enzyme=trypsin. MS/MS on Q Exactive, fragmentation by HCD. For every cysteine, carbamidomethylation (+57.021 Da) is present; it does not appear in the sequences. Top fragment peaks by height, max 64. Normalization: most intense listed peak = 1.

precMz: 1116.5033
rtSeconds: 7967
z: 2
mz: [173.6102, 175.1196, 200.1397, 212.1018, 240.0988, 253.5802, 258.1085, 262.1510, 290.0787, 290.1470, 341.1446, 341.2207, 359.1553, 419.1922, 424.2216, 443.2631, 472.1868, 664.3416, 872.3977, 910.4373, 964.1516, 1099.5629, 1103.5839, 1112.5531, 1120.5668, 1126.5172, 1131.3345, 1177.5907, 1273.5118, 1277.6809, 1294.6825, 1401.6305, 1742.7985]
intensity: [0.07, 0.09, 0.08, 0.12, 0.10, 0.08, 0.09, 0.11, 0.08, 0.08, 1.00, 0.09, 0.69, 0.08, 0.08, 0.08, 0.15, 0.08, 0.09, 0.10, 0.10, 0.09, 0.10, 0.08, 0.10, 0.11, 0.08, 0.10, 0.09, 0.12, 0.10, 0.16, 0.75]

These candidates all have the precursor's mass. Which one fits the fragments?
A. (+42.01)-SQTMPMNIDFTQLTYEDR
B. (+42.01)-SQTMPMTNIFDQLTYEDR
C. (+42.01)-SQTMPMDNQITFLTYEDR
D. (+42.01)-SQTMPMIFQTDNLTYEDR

The answer is D.

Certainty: 0.99
Ion assignments:
175.1196: y1
290.1470: y2
419.1922: y3
910.4373: y7
1126.5172: y9
1401.6305: y11
1742.7985: y14
258.1085: b2
359.1553: b3
240.0988: b2-H2O
341.1446: b3-H2O
472.1868: b4-H2O